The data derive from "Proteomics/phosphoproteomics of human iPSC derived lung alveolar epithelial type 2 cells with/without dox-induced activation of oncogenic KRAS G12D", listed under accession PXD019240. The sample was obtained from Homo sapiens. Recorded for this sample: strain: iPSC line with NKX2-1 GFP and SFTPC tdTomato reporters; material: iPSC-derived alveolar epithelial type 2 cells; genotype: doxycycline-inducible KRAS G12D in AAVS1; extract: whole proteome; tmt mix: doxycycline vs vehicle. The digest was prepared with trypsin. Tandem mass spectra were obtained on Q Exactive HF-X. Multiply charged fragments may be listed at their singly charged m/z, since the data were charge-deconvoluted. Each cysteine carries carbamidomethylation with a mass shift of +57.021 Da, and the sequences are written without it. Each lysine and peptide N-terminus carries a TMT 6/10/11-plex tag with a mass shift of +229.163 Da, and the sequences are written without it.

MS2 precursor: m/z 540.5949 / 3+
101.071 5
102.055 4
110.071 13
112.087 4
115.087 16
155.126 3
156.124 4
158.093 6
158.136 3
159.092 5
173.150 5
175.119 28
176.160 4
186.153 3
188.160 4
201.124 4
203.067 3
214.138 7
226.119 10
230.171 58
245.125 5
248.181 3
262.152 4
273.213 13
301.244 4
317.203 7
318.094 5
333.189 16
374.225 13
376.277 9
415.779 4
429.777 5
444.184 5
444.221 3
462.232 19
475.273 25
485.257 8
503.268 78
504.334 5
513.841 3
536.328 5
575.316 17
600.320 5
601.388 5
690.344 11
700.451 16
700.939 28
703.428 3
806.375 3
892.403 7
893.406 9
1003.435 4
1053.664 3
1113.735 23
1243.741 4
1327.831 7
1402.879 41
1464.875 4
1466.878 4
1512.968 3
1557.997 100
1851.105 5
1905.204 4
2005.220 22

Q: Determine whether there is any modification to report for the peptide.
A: No reportable modification.

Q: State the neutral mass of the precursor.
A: Neutral mass = 3 × (m/z − 1.00728) = 1618.763 Da.

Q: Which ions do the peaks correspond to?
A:
101.071  imm Q
102.055  imm E
112.087  imm R-NH3
158.093  y1-NH3
175.119  y1
230.171  tag ion
245.125  y2-NH3
262.152  y2
317.203  b1
318.094  internal SDD
333.189  y3
374.225  b2
444.221  y4-H2O
462.232  y4
475.273  a3
485.257  b3-H2O
503.268  b3
575.316  y5
600.320  b4
690.344  y6
892.403  y8
1003.435  y9-NH3

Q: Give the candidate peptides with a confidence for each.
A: SGEPQSDDIEASR
How sure: 99%

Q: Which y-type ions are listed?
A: y1, y2, y3, y4, y5, y6 and y8.